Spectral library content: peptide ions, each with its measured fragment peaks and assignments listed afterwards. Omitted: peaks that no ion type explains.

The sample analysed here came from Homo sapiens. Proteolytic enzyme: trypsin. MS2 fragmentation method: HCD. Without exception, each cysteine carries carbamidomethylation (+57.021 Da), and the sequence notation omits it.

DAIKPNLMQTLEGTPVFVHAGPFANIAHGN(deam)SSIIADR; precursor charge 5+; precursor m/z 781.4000
120.081 54 imm(F)
159.077 21 a2
169.134 23 int PV-28
173.129 42 int SI-28
175.119 50 y1
187.072 19 b2
187.145 35 int TL-28
197.129 24 int PV
201.124 34 int SI
212.103 32 int PN
215.140 32 int TL
254.150 26 b5-18^2+
300.156 23 b3
325.187 20 int PNL
344.198 18 int PVF
453.283 20 int IKPN
535.766 49 y10^2+
547.788 41 b10-18^2+
556.794 35 b10^2+
639.349 27 b6
752.433 100 b7
761.418 62 y7
797.746 57 y23^3+
798.081 95 y23^3+ isotope
842.421 20 y16^2+
850.436 33 y25^3+
850.770 61 y25^3+ isotope
870.939 54 y17^2+
876.439 29 y8
883.472 58 b8
893.452 52 y26^3+
906.456 53 y18^2+
933.465 81 y9
974.987 68 y19^2+
1024.512 27 y20^2+
1070.522 45 y10
1094.564 27 b10-18
1098.062 18 y21^2+
1098.557 32 y21^2+ isotope
1112.579 23 b10
1141.557 34 y11
1196.127 20 y23^2+
1196.619 35 y23^2+ isotope
Probability correct: 99%

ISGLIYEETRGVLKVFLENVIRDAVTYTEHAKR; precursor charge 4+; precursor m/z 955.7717
343.233 47 a4
371.229 49 b4
456.318 9 a5
484.314 11 b5
511.310 15 y4
741.396 15 y6
829.973 20 b15^2+
886.977 17 y15^2+
904.467 11 y7
927.504 15 y32^4+
927.754 24 y32^4+ isotope
928.006 28 y32^4+ 2nd isotope
951.275 16 precursor-18^4+
951.518 63 precursor-17^4+
951.772 78 precursor-17^4+ isotope
1005.511 16 y8
1008.035 21 y17^2+
1015.562 11 y26^3+
1058.574 21 y27^3+
1081.570 58 y18^2+
1112.930 100 y28^3+
1131.103 36 y19^2+
1150.626 76 y29^3+
1195.152 15 y20^2+
1207.328 65 y31^3+
1236.340 88 y32^3+
1251.699 14 y21^2+
1318.695 18 b12
1431.776 16 b13
Probability correct: 99%